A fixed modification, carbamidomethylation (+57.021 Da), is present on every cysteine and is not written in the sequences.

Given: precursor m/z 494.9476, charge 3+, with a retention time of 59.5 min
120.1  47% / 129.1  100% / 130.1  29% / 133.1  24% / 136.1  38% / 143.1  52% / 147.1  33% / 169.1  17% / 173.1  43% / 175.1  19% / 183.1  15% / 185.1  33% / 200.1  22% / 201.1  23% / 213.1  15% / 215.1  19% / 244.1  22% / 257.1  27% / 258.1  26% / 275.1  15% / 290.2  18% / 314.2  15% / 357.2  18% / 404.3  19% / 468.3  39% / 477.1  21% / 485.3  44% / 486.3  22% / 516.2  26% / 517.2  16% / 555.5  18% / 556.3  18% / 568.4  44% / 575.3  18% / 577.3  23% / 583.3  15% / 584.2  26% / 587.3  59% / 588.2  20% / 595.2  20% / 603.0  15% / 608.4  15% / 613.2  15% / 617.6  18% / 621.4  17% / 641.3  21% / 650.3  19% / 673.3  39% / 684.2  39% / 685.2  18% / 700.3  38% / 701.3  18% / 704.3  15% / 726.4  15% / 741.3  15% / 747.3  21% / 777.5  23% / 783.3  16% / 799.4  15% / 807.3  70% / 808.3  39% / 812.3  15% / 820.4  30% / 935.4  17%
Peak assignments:
  129.1 y_1-H2O
  587.3 y_5
  485.3 b_4
  684.2 b_6
  700.3 y_6
  147.1 y_1
  257.1 y_2-H2O
  516.2 y_4
  244.1 b_2
  588.2 y_5 M+1
  701.3 y_6 M+1
  357.2 b_3
  685.2 b_6 M+1
  783.3 b_7
  799.4 y_7
  275.1 y_2
Ranked matches:
  NELQAQVLALQQK, probability 99%
Modifications: none; Chemical formula: C64H111N19O21; Monoisotopic mass: 1481.8202 Da; Error: +0.5 ppm; Share of listed intensity explained: 30%; Bond coverage: 9 of 12; Measured neutral mass: 1481.821 Da; Order taken from the database: N1-E2, A5-Q6, L10-Q11

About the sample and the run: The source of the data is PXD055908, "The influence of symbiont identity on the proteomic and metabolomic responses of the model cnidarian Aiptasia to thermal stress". The sample derives from Exaiptasia diaphana. Cleavage enzyme: trypsin. Mass spectrometer Orbitrap Fusion Lumos, fragmentation HCD. The fragment scans are low resolution (about ±0.5 m/z).